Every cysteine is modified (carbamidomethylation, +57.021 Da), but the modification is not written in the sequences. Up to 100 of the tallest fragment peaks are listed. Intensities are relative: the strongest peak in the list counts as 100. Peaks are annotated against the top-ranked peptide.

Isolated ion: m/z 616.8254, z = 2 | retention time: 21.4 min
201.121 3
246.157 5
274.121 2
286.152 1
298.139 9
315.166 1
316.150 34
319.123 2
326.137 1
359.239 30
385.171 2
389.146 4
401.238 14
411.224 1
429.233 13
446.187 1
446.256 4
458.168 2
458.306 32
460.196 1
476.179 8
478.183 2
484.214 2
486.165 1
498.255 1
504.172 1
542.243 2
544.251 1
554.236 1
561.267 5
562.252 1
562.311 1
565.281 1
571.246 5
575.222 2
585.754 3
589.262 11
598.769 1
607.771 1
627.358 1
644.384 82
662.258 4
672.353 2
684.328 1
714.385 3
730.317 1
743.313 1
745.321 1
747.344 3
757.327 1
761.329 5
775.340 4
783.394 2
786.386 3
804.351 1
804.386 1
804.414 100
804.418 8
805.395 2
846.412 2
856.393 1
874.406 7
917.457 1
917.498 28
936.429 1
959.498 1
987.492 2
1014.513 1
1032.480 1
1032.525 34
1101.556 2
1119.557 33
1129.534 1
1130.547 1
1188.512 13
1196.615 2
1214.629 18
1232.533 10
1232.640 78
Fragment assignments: y2 +AR at 246.157 | y3 +L at 359.239 | y4 +V at 458.306 | y5 +W at 644.384 | y6 +C at 804.418 | y7 +L at 917.498 | y8 +D at 1032.525 | y9 +S at 1119.557 | b2 +LS at 201.121 | b3 +D at 316.150 | b4 +L at 429.233 | b5 +C at 589.262 | b6 +W at 775.340 | b7 +V at 874.406 | b8 +L at 987.492 | y5-NH3 at 627.358 | y8-H2O at 1014.513 | y9-H2O at 1101.556 | b3-H2O at 298.139 | b4-H2O at 411.224 | b5-H2O at 571.246 | b6-H2O at 757.327 | b7-H2O at 856.393 | a4 at 401.238 | a5 at 561.267 | a6 at 747.344 | a7 at 846.412 | a8 at 959.498 | prec at 1232.640 | LC internal at 274.121 | WV internal at 286.152 | DLC internal at 389.146 | CWV internal at 446.187 | LCW internal at 460.196 | SDLC internal at 476.179 | DLCW internal at 575.222
Candidate: LSDLCWVLAR
Chance of being right: 99%
Competing matches: nothing close
Error: -1.7 ppm | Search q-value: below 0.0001 | Source protein: Corrinoid adenosyltransferase (Amuc_0913, B2UQL0) | Organism: Akkermansia muciniphila | Order not shown by the fragments: A9-R10

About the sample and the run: Source species: Akkermansia muciniphila ATCC BAA-835. The sample: strain: ATCC BAA-835; treatment: monoculture; medium: BHI base medium; material: cell pellet; time: 24 h. Protease used: trypsin. Measurements were performed with timsTOF Pro as the instrument.